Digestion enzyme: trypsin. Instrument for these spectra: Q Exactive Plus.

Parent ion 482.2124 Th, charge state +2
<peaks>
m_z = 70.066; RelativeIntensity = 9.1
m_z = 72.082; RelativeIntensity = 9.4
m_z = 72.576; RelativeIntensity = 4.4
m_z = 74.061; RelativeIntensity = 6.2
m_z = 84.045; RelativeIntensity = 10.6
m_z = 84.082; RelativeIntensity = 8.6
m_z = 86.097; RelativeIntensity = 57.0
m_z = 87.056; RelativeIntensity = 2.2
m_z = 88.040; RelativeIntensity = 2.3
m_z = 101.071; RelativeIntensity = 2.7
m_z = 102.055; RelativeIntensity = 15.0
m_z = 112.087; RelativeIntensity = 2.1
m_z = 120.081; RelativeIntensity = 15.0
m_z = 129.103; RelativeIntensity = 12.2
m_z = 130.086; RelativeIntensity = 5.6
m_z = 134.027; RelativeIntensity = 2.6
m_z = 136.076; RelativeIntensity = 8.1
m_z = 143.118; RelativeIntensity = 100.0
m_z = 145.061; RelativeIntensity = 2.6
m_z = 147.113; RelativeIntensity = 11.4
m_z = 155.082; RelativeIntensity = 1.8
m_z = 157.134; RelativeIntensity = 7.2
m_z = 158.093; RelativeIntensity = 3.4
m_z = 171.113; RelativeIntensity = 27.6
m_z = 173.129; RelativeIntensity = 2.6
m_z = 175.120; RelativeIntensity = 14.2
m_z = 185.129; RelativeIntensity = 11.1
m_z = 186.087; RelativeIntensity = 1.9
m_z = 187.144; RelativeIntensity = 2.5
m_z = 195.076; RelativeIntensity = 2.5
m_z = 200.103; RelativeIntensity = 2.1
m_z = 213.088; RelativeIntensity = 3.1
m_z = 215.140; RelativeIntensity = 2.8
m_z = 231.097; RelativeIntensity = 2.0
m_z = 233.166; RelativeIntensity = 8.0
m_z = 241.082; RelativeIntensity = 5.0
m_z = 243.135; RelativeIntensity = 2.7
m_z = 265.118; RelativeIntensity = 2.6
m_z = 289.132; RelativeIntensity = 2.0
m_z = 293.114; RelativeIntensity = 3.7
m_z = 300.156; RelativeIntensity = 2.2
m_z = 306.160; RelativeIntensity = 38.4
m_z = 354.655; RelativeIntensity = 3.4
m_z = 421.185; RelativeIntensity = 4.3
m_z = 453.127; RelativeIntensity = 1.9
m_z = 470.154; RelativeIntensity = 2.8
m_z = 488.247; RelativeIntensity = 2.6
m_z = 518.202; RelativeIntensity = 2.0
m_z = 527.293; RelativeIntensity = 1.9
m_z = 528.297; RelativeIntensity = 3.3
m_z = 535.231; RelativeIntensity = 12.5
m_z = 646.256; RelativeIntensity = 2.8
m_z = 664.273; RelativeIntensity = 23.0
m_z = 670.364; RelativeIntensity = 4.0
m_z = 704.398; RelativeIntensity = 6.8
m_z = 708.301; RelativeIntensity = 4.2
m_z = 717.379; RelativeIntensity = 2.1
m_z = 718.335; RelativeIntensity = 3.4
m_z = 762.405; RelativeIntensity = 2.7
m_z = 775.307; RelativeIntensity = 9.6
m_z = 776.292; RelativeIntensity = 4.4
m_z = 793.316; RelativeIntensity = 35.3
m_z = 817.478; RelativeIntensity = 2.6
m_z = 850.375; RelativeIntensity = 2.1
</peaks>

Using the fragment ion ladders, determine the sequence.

The precursor, m/z 482.2124 with charge state 2+, has neutral mass 962.410 Da.

y series (read from the C-terminus; start 19.018, water plus a proton):
y1 175.120: +156.102 = R
y2 306.160: +131.040 = M
y3 421.185: +115.025 = D
y4 535.231: +114.046 = N
y5 664.273: +129.042 = E
y6 793.316: +129.043 = E
From the end of the y ladder to the whole peptide (MH+): 170.10 = possibly A + V, or G + L/I

b ions in order from the N-terminus, measured from a proton (1.007):
b2 171.113: +170.106 = possibly A + V, or G + L/I
b3 300.156: +129.043 = E

Together the steps give [170.106 Da]EENDMR, with each open stretch written as its mass.

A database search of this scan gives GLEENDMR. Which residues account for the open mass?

Gap 170.106 -> GL (170.106)
The peptide's calculated mass is 962.413 Da.

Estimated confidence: 0.99
Labelled peaks: 175.120 y1, 306.160 y2, 421.185 y3, 535.231 y4, 664.273 y5, 793.316 y6, 171.113 b2, 300.156 b3, 158.093 y1-NH3, 289.132 y2-NH3, 518.202 y4-NH3, 646.256 y5-H2O, 775.307 y6-H2O, 776.292 y6-NH3, 143.118 a2, 215.140 int(LE-CO), 243.135 int(LE), 84.045 imm E-H2O, 86.097 imm L/I, 87.056 imm N, 88.040 imm D, 102.055 imm E, 112.087 imm R-NH3